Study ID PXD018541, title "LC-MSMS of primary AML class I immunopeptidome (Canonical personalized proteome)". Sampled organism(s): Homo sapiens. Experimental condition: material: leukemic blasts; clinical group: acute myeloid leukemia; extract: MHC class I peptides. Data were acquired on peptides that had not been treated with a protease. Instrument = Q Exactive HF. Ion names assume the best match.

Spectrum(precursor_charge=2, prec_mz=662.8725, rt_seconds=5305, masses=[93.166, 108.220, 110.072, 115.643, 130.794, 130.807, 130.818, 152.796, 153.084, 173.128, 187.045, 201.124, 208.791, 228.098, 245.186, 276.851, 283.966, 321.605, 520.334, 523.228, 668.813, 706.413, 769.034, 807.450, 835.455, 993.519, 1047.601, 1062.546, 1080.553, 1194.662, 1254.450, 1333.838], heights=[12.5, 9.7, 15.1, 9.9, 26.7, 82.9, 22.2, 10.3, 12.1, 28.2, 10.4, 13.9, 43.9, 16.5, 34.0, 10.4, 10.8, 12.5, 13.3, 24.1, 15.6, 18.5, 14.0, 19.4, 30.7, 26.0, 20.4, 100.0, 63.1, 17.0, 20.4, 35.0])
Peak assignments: 245.186: y(2) +LL, 520.334: b(4), 706.413: b(5) +W, 835.455: b(6) +E, 993.519: b(8) +SA, 1080.553: b(9) +S, 1062.546: b(9)-H2O, 110.072: immonium H
Sequence: HRILWESASLL
Posterior probability: 99%
Mods: none
Formula: C61H97N17O16
Precursor error: +0.4 ppm
Matched intensity: 38%
Bond coverage: 5 of 10
Taxon: Bos taurus
Order not fixed by the main ion series: H1-L4, S7-A8